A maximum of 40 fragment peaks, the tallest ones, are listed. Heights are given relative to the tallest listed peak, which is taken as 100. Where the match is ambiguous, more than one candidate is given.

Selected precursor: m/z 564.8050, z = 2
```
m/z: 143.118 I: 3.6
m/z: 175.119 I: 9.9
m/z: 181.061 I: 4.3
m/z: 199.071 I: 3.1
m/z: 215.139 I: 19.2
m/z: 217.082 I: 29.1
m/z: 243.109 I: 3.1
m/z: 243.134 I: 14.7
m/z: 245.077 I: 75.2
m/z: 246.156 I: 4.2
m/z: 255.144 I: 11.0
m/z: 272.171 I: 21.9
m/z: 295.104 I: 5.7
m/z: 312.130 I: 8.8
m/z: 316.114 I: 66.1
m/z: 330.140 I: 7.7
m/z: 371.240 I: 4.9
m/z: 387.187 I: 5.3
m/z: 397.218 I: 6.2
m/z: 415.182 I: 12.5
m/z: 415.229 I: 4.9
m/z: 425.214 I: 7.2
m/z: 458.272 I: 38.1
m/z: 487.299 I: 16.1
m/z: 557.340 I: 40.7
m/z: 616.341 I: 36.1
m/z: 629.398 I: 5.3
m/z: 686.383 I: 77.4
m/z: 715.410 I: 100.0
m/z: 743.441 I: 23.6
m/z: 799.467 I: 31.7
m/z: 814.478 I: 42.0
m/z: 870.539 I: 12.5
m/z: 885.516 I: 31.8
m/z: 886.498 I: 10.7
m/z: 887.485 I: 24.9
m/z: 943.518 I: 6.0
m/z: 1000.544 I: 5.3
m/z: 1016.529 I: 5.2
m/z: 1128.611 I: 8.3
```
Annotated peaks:
175.119 y1
272.171 y2
371.240 y3
458.272 y4
557.340 y5
686.383 y6
799.467 y7
886.498 y8
943.518 y9
1000.544 y10
243.109 b4
330.140 b5
255.144 y2-NH3
312.130 b5-H2O
425.214 b6-H2O
387.187 internal-GSIE
Top hit: AGGGSIEVSVPR, 99%
Modified residues: none
Chemical formula: C47H81N15O17
Monoisotopic mass: 1127.5935 Da
Precursor error: +1.7 ppm
Explained intensity: 34%
Cleavages seen: 10 of 11
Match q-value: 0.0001
Observed mass: 1127.595 Da
Residues whose order the peaks leave open: A1-G2

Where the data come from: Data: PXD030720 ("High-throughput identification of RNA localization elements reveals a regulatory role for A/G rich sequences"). The sample was obtained from Mus musculus. Conditions of this sample: material: RNA pull-down eluate from differentiated neuronal cell lysate; extract: desthiobiotinylated RNA affinity purification. The protease used was trypsin. Which instrument? Q Exactive HF. Processing: isotope clusters collapsed and converted to charge 1; other peaks left as measured.